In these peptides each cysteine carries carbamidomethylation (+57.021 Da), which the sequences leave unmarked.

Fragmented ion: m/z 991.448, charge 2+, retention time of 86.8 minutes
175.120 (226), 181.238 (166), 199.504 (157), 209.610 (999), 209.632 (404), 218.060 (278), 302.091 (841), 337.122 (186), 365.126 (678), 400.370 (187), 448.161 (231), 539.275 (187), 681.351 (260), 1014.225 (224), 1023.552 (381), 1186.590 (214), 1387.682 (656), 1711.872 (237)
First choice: CGFTESNYTQLTELYR [good]
Modifications: only the fixed ones
Elemental formula: C86H128N22O30S
Monoisotopic mass: 1980.8887 Da
Bonds covered: 7 of 15
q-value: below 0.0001
Order taken from the database: C1-G2, T4-E5, S6-N7, T9-L11, T12-Y15
Marked peaks:
365.126: b3
1387.682: y11
1023.552: y8
218.060: b2
681.351: y5
448.161: b4-18
175.120: y1
1186.590: y9

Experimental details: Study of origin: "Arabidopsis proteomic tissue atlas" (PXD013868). Origin (species): Arabidopsis thaliana. Conditions of this sample: strain: Columbia-0; genotype: wild type. The protein sample was treated with trypsin for digestion. Fragment spectra were generated by HCD and measured on Q Exactive HF.